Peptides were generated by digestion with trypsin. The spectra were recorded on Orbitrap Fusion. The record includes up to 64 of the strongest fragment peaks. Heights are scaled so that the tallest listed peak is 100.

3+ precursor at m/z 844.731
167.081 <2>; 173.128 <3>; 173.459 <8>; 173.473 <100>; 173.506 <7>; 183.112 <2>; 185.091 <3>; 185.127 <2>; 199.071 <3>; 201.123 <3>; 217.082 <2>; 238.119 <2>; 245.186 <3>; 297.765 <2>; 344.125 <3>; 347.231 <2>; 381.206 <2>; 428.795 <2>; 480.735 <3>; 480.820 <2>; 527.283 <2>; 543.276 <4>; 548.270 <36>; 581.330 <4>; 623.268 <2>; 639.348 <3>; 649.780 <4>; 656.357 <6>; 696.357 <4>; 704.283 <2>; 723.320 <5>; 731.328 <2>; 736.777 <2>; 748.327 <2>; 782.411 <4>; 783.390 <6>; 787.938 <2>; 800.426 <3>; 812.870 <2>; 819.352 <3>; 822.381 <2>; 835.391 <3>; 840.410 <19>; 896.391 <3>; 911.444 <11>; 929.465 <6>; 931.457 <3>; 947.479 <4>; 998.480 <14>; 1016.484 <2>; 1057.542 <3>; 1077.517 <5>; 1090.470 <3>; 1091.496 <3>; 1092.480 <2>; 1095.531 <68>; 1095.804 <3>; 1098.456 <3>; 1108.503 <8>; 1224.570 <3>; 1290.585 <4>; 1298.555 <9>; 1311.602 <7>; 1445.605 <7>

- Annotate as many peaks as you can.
  y11	1095.531
y11^2+	548.270
y8	840.410
y10	998.480
y9	911.444
b10	1108.503
y13	1311.602
b9-18	929.465
y7	783.390
b6	656.357
y11-18	1077.517
b5	543.276
y5	581.330
b12-18	1290.585
b9	947.479
b8-18	782.411
y6	696.357
b10-18	1090.470
LS-28 internal	173.128
b8	800.426
y12	1224.570
LS internal	201.123
PS internal	185.091
SE-18 internal	199.071
LS-18 internal	183.112
y3	347.231
b2	185.127
SE internal	217.082
PS-18 internal	167.081

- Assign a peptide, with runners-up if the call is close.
  LATEQLGSFC(cm)LSEPSAGSDSFSLK
Chance of being right: 99%